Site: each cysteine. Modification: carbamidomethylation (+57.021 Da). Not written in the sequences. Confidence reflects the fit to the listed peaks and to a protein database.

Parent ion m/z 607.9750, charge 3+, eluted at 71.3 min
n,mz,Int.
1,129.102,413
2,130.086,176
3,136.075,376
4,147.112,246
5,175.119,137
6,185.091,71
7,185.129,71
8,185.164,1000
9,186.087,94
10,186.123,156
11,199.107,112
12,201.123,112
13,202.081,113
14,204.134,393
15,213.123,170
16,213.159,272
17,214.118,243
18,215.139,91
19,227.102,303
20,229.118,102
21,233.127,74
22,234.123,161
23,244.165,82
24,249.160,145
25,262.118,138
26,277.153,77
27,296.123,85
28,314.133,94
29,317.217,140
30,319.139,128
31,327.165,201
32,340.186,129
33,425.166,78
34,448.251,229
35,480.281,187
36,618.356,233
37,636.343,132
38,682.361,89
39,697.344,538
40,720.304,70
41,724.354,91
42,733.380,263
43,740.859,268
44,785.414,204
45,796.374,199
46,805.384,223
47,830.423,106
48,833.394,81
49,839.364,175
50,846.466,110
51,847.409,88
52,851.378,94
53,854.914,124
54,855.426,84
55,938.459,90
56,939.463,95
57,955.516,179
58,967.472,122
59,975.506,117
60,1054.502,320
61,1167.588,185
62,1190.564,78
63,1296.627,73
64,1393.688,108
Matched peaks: 147.112 [y1 +K], 204.134 [y2 +G], 317.217 [y3 +L], 480.281 [y4 +Y], 724.354 [y6 +ED], 967.472 [y8 +KD], 1054.502 [y9 +S], 1167.588 [y10 +L], 1296.627 [y11 +E], 1393.688 [y12 +P], 697.344 [y12++], 740.859 [y13++ +S], 805.384 [y14++ +E], 854.914 [y15++ +V], 213.159 [b2 +IV], 129.102 [y1-H2O], 130.086 [y1-NH3], 186.123 [y2-H2O], 796.374 [y14-H2O++], 185.164 [a2], 185.091 [int. SP], 199.107 [int. PE-CO], 201.123 [int. LS], 227.102 [int. PE], 229.118 [int. VE], 249.160 [int. YL-CO], 277.153 [int. YL], 296.123 [int. ESP-H2O], 314.133 [int. ESP], 340.186 [int. PEL], 136.075 [Y immonium]
Peptide: IVESPELSKDEDYLGK
P(correct): 99%
Modified residues: none | Elemental formula: C80H128N18O30 | Monoisotopic mass: 1820.9044 Da | Precursor mass error: -0.7 ppm | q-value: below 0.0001 | From protein: SEC23-interacting protein (Sec23ip, G3X928) | Location: 921-936

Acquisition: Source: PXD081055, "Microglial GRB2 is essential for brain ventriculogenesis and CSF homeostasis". The sample derives from Mus musculus. The digestion used trypsin. Instrument: Q Exactive Plus (fragmentation by HCD).